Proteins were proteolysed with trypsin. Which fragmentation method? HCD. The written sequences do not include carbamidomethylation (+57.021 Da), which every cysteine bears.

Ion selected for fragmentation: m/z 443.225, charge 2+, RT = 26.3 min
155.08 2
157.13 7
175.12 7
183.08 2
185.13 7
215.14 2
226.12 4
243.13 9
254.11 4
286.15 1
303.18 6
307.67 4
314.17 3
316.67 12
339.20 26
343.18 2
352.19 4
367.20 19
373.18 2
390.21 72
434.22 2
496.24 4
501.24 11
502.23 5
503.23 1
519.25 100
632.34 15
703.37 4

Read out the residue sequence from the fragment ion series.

The precursor ion at m/z 443.225 carries charge 2+, so its neutral mass is 884.435 Da.

The y ions, taken from the C-terminus, build up from water plus a proton (19.018):
y1 175.12: +156.10 = R
y2 303.18: +128.06 = Q
y3 390.21: +87.03 = S
y4 519.25: +129.04 = E
y5 632.34: +113.09 = L/I
y6 703.37: +71.03 = A
What is left from the last y ion to MH+: 182.07 = a stretch of undetermined residues

From the N-terminus, the b series, with one proton (1.007) as its origin:
b? 183.08: +182.07 = a stretch of undetermined residues
b? 254.11: +71.03 = A
b? 367.20: +113.09 = L/I
b? 496.24: +129.04 = E
Gap from the last b ion to MH+ - H2O: 371.19 = a stretch of undetermined residues

Sequence with mass gaps: <182.07>ALESQR. L is written for L/I.

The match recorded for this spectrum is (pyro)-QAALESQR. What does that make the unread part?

The gap of 182.07 is (pyro)-QA, calculated 182.069.
Its calculated mass is 884.435 Da, and the precursor gives 884.435.

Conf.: 0.99
Marked peaks: 155.08 [a2], 157.13 [int(AL-CO)], 175.12 [y1], 183.08 [b2], 185.13 [int(AL)], 215.14 [int(LE-CO)], 226.12 [a3], 243.13 [int(LE)], 254.11 [b3], 286.15 [y2-NH3], 303.18 [y2], 307.67 [y5-H2O^2+], 314.17 [int(ALE)], 316.67 [y5^2+], 339.20 [a4], 343.18 [y6-H2O^2+], 352.19 [y6^2+], 367.20 [b4], 373.18 [y3-NH3], 390.21 [y3], 434.22 [p-H2O^2+], 496.24 [b5], 501.24 [y4-H2O], 519.25 [y4], 632.34 [y5], 703.37 [y6]